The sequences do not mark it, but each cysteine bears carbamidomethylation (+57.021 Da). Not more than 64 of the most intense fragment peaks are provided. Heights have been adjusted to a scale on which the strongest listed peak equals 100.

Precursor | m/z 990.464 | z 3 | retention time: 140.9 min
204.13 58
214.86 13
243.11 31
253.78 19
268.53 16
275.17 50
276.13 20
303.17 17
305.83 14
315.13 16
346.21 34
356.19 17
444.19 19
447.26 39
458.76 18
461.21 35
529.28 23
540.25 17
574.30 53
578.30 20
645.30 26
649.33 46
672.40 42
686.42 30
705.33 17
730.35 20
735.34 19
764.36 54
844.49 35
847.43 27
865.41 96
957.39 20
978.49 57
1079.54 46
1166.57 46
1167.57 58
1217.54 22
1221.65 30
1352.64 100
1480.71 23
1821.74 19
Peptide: AFQNLSSVFTSSGYQGESTLTDAMTAAGK
Conf.: 0.99
Other possibilities: none close
Modifications: none
Calculated monoisotopic mass: 2968.3760 Da
Explained intensity: 69%
Backbone bonds with an ion: 15 of 28
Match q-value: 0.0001
Protein match: Sorting nexin (SNX9, A0A671Y6U7)
Organism: Sparus aurata
Neutral mass: 2968.370 Da
Order taken from the database: A1-N4, S6-V8, F9-Q15, G16-E17, G28-K29
Assignments: 204.13 y2+, 275.17 y3+, 346.21 y4+, 447.26 y5+, 578.30 y6+, 649.33 y7+, 764.36 y8+, 865.41 y9+, 978.49 y10+, 1079.54 y11+, 1166.57 y12+, 1352.64 y14+, 461.21 b4+, 574.30 b5+, 847.43 b8+, 444.19 b4-NH3+, 730.35 b7-H2O+, 243.11 int. QN, 276.13 int. FQ, 315.13 int. QGE, 356.19 int. QNL, 1167.57 y12+ 13C

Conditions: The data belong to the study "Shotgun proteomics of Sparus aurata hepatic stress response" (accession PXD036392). Sample origin: Sparus aurata. The sample: material: liver; trial: overcrowding; time: 54 days. Digestion of the proteins employed trypsin. Instrument used: Q Exactive.